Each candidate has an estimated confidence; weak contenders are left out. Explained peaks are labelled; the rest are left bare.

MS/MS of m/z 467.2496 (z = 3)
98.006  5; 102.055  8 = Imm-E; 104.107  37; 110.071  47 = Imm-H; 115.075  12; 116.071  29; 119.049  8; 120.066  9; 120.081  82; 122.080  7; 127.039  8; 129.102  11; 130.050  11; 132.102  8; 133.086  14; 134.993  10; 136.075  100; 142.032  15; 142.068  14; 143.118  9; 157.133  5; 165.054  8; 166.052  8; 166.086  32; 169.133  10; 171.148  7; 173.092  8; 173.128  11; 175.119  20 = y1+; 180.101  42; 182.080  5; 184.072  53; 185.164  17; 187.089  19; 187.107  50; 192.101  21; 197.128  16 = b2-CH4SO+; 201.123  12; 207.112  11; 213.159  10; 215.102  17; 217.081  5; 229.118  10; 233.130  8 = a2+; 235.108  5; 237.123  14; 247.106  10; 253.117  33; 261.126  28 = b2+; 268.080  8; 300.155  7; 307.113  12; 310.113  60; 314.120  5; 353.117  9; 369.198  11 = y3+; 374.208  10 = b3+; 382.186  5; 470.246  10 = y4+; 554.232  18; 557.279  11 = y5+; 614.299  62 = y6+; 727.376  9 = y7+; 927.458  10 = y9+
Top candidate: LM(ox)IVEAIGSTGHR
ID confidence: 0.99
Runners-up: none
Chemical formula: C59H102N18O19S
Matched intensity: 21%
Bond coverage: 9 of 12
Measured neutral mass: 1398.727 Da
Termini: one end was not made by the enzyme
Order not shown by the fragments: L1-M2, E5-A6, G11-H12

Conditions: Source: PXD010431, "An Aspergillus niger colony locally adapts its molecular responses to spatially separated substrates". Source organism: Aspergillus niger. Sample conditions: extract: tryptic peptides. Protease: trypsin. The mass spectrometer was Q Exactive.